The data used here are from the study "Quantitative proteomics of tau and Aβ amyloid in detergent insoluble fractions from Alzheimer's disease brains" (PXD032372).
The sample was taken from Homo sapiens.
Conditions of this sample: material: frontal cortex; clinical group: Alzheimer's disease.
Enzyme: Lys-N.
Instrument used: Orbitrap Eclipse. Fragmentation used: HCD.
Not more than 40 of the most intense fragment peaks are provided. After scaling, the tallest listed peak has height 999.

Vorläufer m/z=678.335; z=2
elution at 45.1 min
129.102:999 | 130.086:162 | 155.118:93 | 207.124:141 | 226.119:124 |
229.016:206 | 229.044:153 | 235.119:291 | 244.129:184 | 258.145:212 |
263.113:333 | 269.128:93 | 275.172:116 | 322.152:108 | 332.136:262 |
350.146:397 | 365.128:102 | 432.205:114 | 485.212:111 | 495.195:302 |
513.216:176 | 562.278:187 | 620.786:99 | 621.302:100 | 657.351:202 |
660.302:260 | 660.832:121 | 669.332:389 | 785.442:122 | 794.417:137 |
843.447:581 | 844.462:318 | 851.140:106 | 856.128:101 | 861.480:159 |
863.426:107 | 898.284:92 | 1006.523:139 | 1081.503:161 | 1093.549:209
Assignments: y2 +QK at 275.172; y5 +SAE at 562.278; y8 +PAL at 843.447; y9 +Y at 1006.523; y10 +S at 1093.549; b2 +(fo)-PH at 263.113; b3 +S at 350.146; b4 +Y at 513.216; b10 at 1081.503; y1-H2O at 129.102; y1-NH3 at 130.086; y2-NH3 at 258.145; y6-H2O at 657.351; b3-H2O at 332.136; b4-H2O at 495.195; b8-H2O++ at 432.205; a2 at 235.119; a3 at 322.152; a4 at 485.212; p-H2O++ at 669.332
Best hit: (fo)-PHSYPALSAEQK
Chance of being right: 40%